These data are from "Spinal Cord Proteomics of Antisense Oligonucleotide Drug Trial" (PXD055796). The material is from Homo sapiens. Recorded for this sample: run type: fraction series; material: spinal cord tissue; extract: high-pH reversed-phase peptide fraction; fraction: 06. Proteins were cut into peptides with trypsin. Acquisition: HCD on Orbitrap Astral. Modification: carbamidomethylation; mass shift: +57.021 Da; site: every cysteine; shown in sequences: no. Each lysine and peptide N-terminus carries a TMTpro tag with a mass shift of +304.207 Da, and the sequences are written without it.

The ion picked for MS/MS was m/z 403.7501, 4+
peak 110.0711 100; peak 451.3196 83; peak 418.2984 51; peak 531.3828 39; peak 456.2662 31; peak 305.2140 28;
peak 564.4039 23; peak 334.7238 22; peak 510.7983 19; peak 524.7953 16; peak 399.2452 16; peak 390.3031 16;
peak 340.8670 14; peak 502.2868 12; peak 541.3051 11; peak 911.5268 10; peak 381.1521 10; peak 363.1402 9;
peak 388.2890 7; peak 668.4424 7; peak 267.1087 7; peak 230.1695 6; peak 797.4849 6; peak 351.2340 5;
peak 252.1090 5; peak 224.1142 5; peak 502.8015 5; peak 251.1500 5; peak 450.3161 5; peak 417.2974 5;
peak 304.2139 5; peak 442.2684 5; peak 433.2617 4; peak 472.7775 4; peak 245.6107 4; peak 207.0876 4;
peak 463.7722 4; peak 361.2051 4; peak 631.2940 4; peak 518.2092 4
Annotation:
110.0711 → imm. H
224.1142 → internal NH-CO
251.1500 → internal LH
252.1090 → internal NH
267.1087 → internal HE
305.2140 → whole tag
334.7238 → b3 2+
351.2340 → y3 2+
361.2051 → y6 3+
363.1402 → internal HEN-H2O
381.1521 → internal HEN
390.3031 → a1
399.2452 → b4 2+
418.2984 → b1
451.3196 → y1
456.2662 → b5 2+
463.7722 → y5-H2O 2+
472.7775 → y5 2+
518.2092 → internal HENH
524.7953 → b6 2+
531.3828 → b2
541.3051 → y6 2+
564.4039 → y2
668.4424 → b3
797.4849 → b4
911.5268 → b5
Proposed sequence: LLHENHLK
Est. probability: 0.99
Close rivals: nothing close
Modified residues: only the fixed ones; Chemical formula: C61[13C]14H124N16[15N]4O18; Calculated monoisotopic mass: 1610.9754 Da; Cleavages seen: 7 of 7; Protein match: Anoctamin-6 (ANO6, Q4KMQ2); Location: 877-884; Precursor neutral mass: 1610.971 Da; Residues the ladder does not order: none